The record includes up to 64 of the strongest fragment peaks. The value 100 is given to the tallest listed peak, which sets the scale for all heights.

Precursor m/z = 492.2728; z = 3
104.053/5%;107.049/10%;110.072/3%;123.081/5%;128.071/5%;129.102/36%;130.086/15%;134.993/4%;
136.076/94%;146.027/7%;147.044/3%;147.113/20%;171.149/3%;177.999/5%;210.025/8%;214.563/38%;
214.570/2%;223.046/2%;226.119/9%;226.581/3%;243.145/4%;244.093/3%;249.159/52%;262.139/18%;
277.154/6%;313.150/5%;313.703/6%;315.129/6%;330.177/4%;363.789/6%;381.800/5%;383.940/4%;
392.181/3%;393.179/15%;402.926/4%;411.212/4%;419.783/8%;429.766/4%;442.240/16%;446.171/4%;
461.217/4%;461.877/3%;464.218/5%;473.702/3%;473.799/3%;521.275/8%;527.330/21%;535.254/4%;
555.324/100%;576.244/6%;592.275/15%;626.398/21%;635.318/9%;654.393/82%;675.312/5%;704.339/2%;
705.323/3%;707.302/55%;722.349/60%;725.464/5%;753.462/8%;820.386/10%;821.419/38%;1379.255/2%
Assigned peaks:
  104.053 immonium M
  129.102 y1-18
  130.086 y1-17
  147.113 y1
  243.145 int NK
  262.139 y2
  330.177 int SNK
  393.179 y3
  411.212 y7^2
  442.240 b4
  461.217 int SNKM
  521.275 y4
  527.330 a5
  555.324 b5
  626.398 a6
  635.318 y5
  654.393 b6
  704.339 y6-18
  705.323 y6-17
  722.349 y6
  725.464 a7
  753.462 b7
  821.419 y7
Peptide call: ERVGIVVSNKMDK, very strong, 99%
Formula: C62H111N19O20S; Precursor mass error: -0.5 ppm; Bond coverage: 9 of 12; Source protein: Small ribosomal subunit protein uS17 (rpsQ, P73311); Precursor neutral mass: 1473.797 Da; Residues the ladder does not order: E1-G4

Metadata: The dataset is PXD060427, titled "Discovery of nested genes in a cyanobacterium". Sample: Synechocystis sp. PCC 6803. Experimental condition: strain: PCC 6803; material: cells; genotype: wild type with plasmid pVZ322S expressing Chr1_116115-3xFLAG; treatment: bait: Chr1_116115-3xFLAG; time: 24 h after rhamnose induction; medium: CD medium (high-density cultivation); extract: anti-FLAG co-immunoprecipitation eluate. The protease here was trypsin. For these measurements the instrument was Q Exactive HF. Processing: isotope clusters collapsed and converted to charge 1; other peaks left as measured.